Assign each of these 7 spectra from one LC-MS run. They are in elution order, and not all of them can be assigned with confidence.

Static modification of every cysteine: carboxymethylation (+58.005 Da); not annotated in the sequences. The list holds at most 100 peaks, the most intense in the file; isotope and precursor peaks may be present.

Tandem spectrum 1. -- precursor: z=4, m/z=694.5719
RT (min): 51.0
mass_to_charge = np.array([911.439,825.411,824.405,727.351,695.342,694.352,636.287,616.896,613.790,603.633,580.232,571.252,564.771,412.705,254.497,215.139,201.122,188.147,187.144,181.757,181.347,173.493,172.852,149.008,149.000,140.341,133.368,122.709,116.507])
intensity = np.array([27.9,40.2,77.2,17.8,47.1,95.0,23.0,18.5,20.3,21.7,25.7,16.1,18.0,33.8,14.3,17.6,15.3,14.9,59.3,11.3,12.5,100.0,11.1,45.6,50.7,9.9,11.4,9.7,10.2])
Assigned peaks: 727.351 is y7; 824.405 is y8 +P; 412.705 is y8²⁺; 911.439 is y9 +S; 636.287 is y13²⁺; 215.139 is b2 +TI; 187.144 is a2; 201.122 is int(SL); 188.147 is a2 13C; 825.411 is y8 13C
Putative IDs:
  TITSAHTSSTSTSLESDSASPGVSDHGR	0.60
  anything else	0.40

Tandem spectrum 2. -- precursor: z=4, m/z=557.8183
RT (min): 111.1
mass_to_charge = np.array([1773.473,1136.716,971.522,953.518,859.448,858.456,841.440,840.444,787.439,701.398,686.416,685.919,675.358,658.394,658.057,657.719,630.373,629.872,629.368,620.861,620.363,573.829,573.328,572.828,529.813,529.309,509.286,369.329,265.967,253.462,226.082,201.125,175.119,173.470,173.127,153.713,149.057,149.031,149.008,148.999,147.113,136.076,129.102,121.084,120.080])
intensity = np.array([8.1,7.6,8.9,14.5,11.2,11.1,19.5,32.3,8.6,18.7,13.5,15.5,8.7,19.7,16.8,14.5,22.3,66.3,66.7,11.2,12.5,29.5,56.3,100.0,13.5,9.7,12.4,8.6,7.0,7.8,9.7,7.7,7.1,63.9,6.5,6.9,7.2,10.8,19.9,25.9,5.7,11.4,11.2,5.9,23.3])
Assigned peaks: 175.119 is y1 +R; 701.398 is y7; 529.309 is y10²⁺ +SLR; 572.828 is y11²⁺ +S; 629.368 is y12²⁺ +L; 685.919 is y13²⁺ +L; 657.719 is y18³⁺; 858.456 is b7; 971.522 is b8 +L; 620.363 is y12-H2O²⁺; 509.286 is b4-H2O; 840.444 is b7-H2O; 953.518 is b8-H2O; 173.127 is int(LS-CO); 201.125 is int(LS); 120.080 is imm F; 121.084 is imm F 13C; 573.328 is y11²⁺ 13C; 573.829 is y11²⁺ 13C2; 620.861 is y12-H2O²⁺ 13C; 629.872 is y12²⁺ 13C; 630.373 is y12²⁺ 13C2; 658.057 is y18³⁺ 13C; 658.394 is y18³⁺ 13C2; 686.416 is y13²⁺ 13C
Putative IDs:
  EQLRPSFLLSSLRPSLTGAR	0.90

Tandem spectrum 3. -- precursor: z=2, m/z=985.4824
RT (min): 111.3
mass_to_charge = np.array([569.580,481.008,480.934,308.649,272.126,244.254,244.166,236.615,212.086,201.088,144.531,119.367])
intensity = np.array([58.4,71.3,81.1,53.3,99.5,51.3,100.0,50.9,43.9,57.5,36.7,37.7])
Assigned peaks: 244.166 is y2 +PK; 201.088 is b2 +AE; 272.126 is b3 +A
Putative IDs:
  AEAYVLACTDQQYLVPK	0.60
  anything else	0.40

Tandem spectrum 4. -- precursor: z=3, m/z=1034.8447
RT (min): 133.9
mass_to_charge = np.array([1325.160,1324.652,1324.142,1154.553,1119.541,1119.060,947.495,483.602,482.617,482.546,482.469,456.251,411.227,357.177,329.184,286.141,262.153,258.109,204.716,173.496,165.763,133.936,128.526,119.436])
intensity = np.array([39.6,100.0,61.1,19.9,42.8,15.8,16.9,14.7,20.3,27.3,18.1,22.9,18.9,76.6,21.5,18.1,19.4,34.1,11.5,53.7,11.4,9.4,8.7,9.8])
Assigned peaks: 262.153 is y2 +SR; 1119.060 is y22²⁺; 1154.553 is y23²⁺ +A; 1324.142 is y26²⁺ +PEL; 258.109 is b3 +ADA; 357.177 is b4 +V; 456.251 is b5 +V; 329.184 is a4; 286.141 is int(DAV); 411.227 is int(PELA); 1324.652 is y26²⁺ 13C; 1325.160 is y26²⁺ 13C2
Putative IDs:
  ADAVVPELAPSEIAALAHSPEDAESALADSR	0.60
  anything else	0.40

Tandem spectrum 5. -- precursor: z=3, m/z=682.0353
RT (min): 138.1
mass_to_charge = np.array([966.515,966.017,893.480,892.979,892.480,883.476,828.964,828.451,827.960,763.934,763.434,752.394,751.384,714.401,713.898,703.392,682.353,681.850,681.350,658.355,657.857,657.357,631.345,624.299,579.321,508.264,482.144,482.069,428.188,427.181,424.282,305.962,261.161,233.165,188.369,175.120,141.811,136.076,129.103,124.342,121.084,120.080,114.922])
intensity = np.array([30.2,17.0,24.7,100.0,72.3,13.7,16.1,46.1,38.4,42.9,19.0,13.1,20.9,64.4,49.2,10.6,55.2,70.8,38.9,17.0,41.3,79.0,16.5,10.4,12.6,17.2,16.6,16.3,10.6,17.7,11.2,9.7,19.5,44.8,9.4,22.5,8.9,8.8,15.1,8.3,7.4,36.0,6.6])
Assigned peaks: 175.120 is y1 +R; 579.321 is y10²⁺; 657.357 is y12²⁺ +GV; 713.898 is y13²⁺ +L; 763.434 is y14²⁺ +V; 827.960 is y15²⁺ +E; 892.480 is y16²⁺ +E; 966.017 is y17²⁺ +F; 261.161 is b2 +LF; 883.476 is y16-H2O²⁺; 233.165 is a2; 120.080 is imm F; 121.084 is imm F 13C; 657.857 is y12²⁺ 13C; 658.355 is y12²⁺ 13C2; 714.401 is y13²⁺ 13C; 892.979 is y16²⁺ 13C; 893.480 is y16²⁺ 13C2; 966.515 is y17²⁺ 13C
Putative IDs:
  LFEEVLGVICRPAAEALR	0.90

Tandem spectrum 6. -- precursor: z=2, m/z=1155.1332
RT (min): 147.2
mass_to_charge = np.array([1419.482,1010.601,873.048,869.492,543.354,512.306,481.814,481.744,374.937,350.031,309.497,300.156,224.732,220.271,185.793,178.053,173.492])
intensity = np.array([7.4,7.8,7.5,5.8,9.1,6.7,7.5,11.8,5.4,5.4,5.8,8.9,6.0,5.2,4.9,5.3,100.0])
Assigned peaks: 543.354 is y5; 300.156 is b3 +GEL; 512.306 is b5 +LV
Putative IDs:
  GELLVLDLQGVGENLTDPSVIK	0.60
  anything else	0.40

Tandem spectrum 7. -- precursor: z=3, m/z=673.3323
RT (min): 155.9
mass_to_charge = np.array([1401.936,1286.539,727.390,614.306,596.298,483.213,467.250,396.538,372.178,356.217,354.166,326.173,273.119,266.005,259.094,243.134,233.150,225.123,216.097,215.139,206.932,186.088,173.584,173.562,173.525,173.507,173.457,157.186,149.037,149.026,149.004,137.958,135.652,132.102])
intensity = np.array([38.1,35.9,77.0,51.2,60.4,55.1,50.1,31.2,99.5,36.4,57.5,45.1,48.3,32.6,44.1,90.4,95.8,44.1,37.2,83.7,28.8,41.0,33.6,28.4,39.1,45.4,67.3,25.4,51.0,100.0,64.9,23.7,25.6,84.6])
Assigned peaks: 132.102 is y1 +L; 233.150 is y2 +T; 243.134 is b2 +EL; 372.178 is b3 +E; 614.306 is b5 +EL; 727.390 is b6 +L; 225.123 is b2-H2O; 354.166 is b3-H2O; 483.213 is b4-H2O; 596.298 is b5-H2O; 215.139 is a2; 186.088 is int(GQ); 216.097 is int(SQ); 259.094 is int(EE); 273.119 is int(SGQ); 356.217 is int(ELL)
Putative IDs:
  ELEELLLEASQESGQETL	0.90

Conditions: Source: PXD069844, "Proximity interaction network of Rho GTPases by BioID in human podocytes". Sample organism: Homo sapiens. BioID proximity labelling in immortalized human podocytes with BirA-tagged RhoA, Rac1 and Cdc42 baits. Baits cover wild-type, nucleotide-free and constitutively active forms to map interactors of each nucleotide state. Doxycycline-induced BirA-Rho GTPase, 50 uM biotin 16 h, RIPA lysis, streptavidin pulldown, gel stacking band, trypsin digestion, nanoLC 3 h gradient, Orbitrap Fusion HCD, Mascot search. Recorded for this sample: material: immortalized podocytes, streptavidin pulldown. The digest was prepared with trypsin. The peptides were measured on Orbitrap Fusion.